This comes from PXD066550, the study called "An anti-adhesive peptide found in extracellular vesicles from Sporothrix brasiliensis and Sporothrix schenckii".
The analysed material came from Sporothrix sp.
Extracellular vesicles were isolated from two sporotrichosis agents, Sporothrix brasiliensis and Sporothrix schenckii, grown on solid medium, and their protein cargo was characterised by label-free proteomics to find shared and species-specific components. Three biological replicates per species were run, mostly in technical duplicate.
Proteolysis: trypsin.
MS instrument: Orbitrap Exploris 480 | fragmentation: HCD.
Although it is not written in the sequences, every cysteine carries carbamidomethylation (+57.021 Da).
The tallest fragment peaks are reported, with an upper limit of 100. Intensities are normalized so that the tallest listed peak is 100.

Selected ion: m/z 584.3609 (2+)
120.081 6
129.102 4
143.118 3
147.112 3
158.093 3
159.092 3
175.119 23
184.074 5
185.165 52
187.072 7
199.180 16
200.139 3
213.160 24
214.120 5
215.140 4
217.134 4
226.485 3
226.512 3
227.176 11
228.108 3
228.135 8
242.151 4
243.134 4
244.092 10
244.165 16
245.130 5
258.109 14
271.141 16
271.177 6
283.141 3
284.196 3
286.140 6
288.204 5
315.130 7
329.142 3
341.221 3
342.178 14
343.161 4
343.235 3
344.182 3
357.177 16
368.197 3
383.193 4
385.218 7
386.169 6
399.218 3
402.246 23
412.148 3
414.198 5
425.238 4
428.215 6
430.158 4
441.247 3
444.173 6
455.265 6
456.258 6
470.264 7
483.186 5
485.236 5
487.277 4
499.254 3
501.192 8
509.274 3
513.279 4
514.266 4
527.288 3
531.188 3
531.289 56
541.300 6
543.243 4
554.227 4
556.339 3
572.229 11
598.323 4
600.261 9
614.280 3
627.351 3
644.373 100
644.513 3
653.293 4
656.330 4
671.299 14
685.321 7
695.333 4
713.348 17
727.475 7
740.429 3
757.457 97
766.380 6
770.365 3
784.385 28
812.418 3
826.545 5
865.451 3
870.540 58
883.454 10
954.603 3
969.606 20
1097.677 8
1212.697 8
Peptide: (+43.01)-GLGAVLTGIVPK (40%)
Peak identities: 129.102: y1-H2O, 147.112: y1, 214.120: b2, 244.165: y2, 271.141: b3, 342.178: b4, 343.235: y3, 441.247: b5, 727.475: y7, 826.545: y8, 954.603: y10